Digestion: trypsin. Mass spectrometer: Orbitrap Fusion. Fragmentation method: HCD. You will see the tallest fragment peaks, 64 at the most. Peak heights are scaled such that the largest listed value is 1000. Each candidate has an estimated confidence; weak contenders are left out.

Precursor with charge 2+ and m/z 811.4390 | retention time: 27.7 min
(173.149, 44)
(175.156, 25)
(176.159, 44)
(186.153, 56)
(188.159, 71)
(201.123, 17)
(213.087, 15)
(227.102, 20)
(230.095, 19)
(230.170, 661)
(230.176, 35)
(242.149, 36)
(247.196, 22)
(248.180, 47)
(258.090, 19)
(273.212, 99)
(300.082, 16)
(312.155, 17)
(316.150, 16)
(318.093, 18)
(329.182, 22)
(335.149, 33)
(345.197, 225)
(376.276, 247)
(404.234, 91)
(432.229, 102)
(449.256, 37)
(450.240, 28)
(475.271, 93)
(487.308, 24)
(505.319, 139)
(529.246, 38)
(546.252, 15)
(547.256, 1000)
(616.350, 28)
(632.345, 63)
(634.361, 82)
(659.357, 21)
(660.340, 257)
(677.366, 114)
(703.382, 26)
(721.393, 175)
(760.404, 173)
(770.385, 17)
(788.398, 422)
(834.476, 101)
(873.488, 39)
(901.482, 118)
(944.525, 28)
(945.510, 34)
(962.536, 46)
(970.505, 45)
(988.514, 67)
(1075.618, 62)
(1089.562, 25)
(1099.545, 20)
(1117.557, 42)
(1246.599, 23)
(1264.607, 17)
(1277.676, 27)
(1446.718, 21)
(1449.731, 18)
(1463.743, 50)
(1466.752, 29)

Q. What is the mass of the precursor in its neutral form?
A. The expression (m/z − 1.00728) × 2 evaluates to 1620.863 Da.

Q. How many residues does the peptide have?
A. The peptide has 10 residues.

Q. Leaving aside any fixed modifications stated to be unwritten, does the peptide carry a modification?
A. Yes, it is modified: a TMT 6/10/11-plex tag on the N-terminus and a TMT 6/10/11-plex tag on K10.

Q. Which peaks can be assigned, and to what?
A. 376.276 [y1 +K(tmt)], 505.319 [y2 +E], 634.361 [y3 +E], 721.393 [y4 +S], 834.476 [y5 +L], 962.536 [y6 +Q], 1075.618 [y7 +L], 1277.676 [y9 +SD], 345.197 [b1 +(tmt)-D], 432.229 [b2 +S], 547.256 [b3 +D], 660.340 [b4 +L], 788.398 [b5 +Q], 901.482 [b6 +L], 988.514 [b7 +S], 1117.557 [b8 +E], 1246.599 [b9 +E], 487.308 [y2-H2O], 616.350 [y3-H2O], 703.382 [y4-H2O], 944.525 [y6-H2O], 945.510 [y6-NH3], 529.246 [b3-H2O], 770.385 [b5-H2O], 970.505 [b7-H2O], 1099.545 [b8-H2O], 404.234 [a2], 632.345 [a4], 760.404 [a5], 873.488 [a6], 1089.562 [a8], 201.123 [internal-LS], 242.149 [internal-LQ], 316.150 [internal-SDL], 329.182 [internal-QLS], 230.170 [intact tag]

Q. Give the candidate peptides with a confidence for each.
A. (tmt)-DSDLQLSEEK(tmt)
How sure: 0.99

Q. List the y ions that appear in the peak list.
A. y1, y2, y3, y4, y5, y6, y7 and y9.